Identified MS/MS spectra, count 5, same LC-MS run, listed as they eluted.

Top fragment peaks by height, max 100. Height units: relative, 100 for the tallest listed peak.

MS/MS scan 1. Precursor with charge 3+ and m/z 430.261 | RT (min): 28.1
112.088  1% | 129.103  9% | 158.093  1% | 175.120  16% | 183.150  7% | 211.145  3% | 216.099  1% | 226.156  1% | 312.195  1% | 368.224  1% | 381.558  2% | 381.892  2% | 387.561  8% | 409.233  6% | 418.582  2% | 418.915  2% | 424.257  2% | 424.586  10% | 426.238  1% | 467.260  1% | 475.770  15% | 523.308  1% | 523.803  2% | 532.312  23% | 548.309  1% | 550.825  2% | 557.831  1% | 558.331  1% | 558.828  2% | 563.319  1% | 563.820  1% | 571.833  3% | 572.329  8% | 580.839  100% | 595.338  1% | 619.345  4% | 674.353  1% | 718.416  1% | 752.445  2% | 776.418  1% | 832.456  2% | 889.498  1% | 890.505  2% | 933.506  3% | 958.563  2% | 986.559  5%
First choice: KPLTNVARPHR, probability 99%
From protein: Bone morphogenetic protein 15 (BMP15, O95972)
Residues: 99-109
Fragment assignments: y(1) (175.120), y(3) (409.233), y(6)(2+) (368.224), y(8)(2+) (475.770), y(9)(2+) (532.312), y(10)(2+) (580.839), y(10)(3+) (387.561), b(2) (226.156), b(10)(2+) (557.831), y(1)-17 (158.093), y(4)-17 (548.309), y(5)-17 (619.345), y(6)-17 (718.416), y(7)-17 (832.456), y(8)-17 (933.506), y(8)-17(2+) (467.260), y(9)-18(2+) (523.308), y(9)-17(2+) (523.803), y(10)-18(2+) (571.833), y(10)-17(2+) (572.329), prec-18(3+) (424.257), prec-17(3+) (424.586), PL-28 internal (183.150), PL internal (211.145), TN internal (216.099), PLT internal (312.195), PLTN internal (426.238), immonium R-17 (112.088), b(10)(2+) M+1 (558.331), b(10)(2+) M+2 (558.828)

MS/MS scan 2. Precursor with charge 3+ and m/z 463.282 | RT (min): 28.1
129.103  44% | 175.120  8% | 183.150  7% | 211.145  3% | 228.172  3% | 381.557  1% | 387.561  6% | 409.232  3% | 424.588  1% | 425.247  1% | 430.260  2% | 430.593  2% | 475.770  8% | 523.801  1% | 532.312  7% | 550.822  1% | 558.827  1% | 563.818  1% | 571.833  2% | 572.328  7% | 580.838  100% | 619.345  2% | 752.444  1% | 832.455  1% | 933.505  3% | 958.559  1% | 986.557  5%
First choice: VKPLTNVARPHR, probability 99%
From protein: Bone morphogenetic protein 15 (BMP15, O95972)
Residues: 98-109
Fragment assignments: y(1) (175.120), y(3) (409.232), y(7)(2+) (425.247), y(8)(2+) (475.770), y(9)(2+) (532.312), y(10)(2+) (580.838), y(10)(3+) (387.561), y(11)(3+) (430.260), b(2) (228.172), y(5)-17 (619.345), y(7)-17 (832.455), y(8)-17 (933.505), y(9)-17(2+) (523.801), y(10)-18(2+) (571.833), y(10)-17(2+) (572.328), b(2)-17 (211.145), y(11)(3+) M+1 (430.593)

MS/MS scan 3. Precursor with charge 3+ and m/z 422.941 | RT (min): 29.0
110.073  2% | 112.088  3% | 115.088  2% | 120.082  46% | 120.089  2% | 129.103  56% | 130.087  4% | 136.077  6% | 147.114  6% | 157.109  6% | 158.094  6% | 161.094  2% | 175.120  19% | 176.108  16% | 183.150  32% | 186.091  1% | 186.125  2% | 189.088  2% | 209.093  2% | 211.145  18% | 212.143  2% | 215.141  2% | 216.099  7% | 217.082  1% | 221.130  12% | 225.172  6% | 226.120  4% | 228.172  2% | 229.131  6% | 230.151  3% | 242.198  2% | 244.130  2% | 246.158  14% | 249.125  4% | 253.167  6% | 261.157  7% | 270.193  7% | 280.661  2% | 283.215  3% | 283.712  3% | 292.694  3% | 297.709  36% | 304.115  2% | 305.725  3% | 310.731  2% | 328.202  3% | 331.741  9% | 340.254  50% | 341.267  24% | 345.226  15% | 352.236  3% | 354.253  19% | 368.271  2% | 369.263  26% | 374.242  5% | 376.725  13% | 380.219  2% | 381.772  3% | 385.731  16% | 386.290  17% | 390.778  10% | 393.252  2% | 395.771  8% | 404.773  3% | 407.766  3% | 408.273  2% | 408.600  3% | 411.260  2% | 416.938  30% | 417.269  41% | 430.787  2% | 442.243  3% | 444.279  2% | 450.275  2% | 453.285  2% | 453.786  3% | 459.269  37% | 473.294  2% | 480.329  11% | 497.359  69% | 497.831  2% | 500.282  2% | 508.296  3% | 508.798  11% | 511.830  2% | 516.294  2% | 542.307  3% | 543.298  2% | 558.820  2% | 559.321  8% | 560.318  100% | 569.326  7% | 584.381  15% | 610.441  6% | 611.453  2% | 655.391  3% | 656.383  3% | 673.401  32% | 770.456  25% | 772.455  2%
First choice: RLVKPLTNVAR, probability 99%
From protein: Bone morphogenetic protein 15 (BMP15, O95972)
Residues: 96-106
Fragment assignments: y(1) (175.120), y(2) (246.158), y(3) (345.226), y(4) (459.269), y(5) (560.318), y(5)(2+) (280.661), y(6) (673.401), y(7) (770.456), y(7)(2+) (385.731), b(2) (270.193), b(3) (369.263), b(4) (497.359), b(5)(2+) (297.709), b(6)(2+) (354.253), b(7)(2+) (404.773), y(1)-18 (157.109), y(1)-17 (158.094), y(2)-17 (229.131), y(3)-17 (328.202), y(4)-17 (442.243), y(5)-18 (542.307), y(6)-18 (655.391), y(7)-18(2+) (376.725), b(2)-17 (253.167), b(3)-17 (352.236), b(4)-17 (480.329), b(7)-18(2+) (395.771), b(8)-17(2+) (453.285), a(2) (242.198), a(3) (341.267), prec-18(3+) (416.938), prec-17(3+) (417.269), PL-28 internal (183.150), PL internal (211.145), LT internal (215.141), TN internal (216.099), VK internal (228.172), immonium R-17 (112.088)

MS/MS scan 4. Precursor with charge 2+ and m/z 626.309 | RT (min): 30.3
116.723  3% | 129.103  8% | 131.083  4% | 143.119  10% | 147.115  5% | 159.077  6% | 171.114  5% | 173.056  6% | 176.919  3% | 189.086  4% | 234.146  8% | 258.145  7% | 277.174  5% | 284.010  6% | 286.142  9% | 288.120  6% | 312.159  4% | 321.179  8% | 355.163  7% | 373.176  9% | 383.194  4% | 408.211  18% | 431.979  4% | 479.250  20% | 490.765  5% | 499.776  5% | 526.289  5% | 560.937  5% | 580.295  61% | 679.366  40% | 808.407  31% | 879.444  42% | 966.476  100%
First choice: DGISAEVTASSSK, probability 99%
From protein: Bone morphogenetic protein 15 (BMP15, O95972)
Residues: 270-282
Fragment assignments: y(1) (147.115), y(2) (234.146), y(3) (321.179), y(4) (408.211), y(5) (479.250), y(6) (580.295), y(7) (679.366), y(8) (808.407), y(9) (879.444), y(10) (966.476), b(2) (173.056), b(3) (286.142), b(4) (373.176), y(1)-18 (129.103), b(4)-18 (355.163), a(3) (258.145), SA-28 internal (131.083), GI-28 internal (143.119), SA internal (159.077), GI internal (171.114), SAE internal (288.120)

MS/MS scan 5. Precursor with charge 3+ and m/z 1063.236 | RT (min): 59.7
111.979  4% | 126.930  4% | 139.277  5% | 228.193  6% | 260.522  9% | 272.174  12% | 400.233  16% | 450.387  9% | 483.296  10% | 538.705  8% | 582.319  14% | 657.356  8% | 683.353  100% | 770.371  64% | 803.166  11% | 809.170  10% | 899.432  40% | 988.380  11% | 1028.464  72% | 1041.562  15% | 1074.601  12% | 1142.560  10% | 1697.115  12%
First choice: GQSSIALLAEAPTLPLIEELLEESPGEQPR, probability 90%
From protein: Bone morphogenetic protein 15 (BMP15, O95972)
Residues: 29-58
Fragment assignments: y(2) (272.174), y(3) (400.233), y(6) (683.353), y(7) (770.371), y(8) (899.432), y(9) (1028.464), b(7) (657.356), b(11) (1041.562), PLIEE internal (582.319)

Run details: Sample source (organism): Homo sapiens. Peptides were fragmented with HCD.